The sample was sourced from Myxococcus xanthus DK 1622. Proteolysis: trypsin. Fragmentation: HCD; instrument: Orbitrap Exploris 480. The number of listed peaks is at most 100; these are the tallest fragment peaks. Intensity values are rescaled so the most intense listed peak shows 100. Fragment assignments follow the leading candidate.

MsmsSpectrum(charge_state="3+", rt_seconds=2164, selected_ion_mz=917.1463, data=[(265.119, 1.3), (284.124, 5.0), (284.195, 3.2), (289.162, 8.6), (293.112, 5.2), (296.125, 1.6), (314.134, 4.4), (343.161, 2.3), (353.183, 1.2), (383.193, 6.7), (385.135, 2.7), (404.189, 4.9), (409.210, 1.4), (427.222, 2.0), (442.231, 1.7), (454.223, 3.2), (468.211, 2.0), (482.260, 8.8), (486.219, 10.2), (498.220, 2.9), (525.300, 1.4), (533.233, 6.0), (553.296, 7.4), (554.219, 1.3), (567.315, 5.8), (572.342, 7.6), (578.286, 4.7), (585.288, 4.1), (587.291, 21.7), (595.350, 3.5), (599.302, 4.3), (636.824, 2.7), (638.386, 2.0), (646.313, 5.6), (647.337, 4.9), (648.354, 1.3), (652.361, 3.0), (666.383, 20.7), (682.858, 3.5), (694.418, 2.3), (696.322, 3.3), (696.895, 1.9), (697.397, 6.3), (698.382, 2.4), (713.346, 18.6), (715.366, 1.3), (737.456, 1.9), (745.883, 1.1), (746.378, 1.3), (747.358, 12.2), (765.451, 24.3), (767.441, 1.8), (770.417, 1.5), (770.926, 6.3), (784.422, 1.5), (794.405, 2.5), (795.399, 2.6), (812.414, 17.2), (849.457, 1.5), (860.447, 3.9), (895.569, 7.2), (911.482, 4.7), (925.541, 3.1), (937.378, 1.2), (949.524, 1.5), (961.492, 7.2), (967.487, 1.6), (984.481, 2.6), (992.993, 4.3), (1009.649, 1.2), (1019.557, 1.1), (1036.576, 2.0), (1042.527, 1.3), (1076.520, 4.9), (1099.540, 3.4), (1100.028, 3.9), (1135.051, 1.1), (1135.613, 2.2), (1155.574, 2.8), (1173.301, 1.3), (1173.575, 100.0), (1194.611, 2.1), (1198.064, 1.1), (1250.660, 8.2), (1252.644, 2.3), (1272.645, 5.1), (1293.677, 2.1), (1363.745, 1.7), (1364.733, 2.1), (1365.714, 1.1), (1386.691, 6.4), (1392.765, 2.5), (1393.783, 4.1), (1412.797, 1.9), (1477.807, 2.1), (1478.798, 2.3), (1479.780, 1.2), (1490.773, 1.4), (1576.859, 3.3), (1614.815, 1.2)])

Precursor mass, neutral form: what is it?
2748.417 Da, found by subtracting 1.00728 from the m/z and multiplying the difference by 3.

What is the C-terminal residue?
Arginine, written R.

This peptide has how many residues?
Length: 27 residues.

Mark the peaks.
1173.575 (y11); 765.451 (b8); 587.291 (y11++); 666.383 (b7); 747.358 (y7); 486.219 (internal PSSVD); 482.260 (internal PDAVV); 289.162 (y3); 1250.660 (b13); 961.492 (y9); 383.193 (internal VAPD); 1386.691 (y13); 533.233 (y5); 567.315 (b6); 646.313 (y6); 1272.645 (y12); 284.124 (internal APD); 1076.520 (y10); 404.189 (y4); 578.286 (y11-H2O++); 911.482 (p-NH3+++); 314.134 (internal PDT); 599.302 (internal PSSVDL); 992.993 (y19++); 860.447 (y8); 1576.859 (b16); 284.195 (b3); 1155.574 (y11-H2O); 636.824 (y12++); 984.481 (y19-NH3++); 343.161 (internal DLN); 1478.798 (b15 13C); 1477.807 (b15); 638.386 (a7); 1036.576 (b11); 427.222 (internal PDTL); 737.456 (a8); 442.231 (internal VDLN); 1363.745 (b14); 296.125 (internal PDT-H2O); 949.524 (b10); 1042.527 (y20++); 1614.815 (y15)

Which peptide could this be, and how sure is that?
{"LVAPDAVVPSSVDLNVPDTLTLEDGGR": "99%"}

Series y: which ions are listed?
y3, y4, y5, y6, y7, y8, y9, y10, y11, y12, y13, y15, y19 and y20.

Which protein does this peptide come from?
Lipoprotein (MXAN_1477, Q1DC89), residues 256 to 282.

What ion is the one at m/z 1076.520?
The ion at m/z 1076.520 is y10, corresponding to the last 10 residues (DTLTLEDGGR), charge 1+.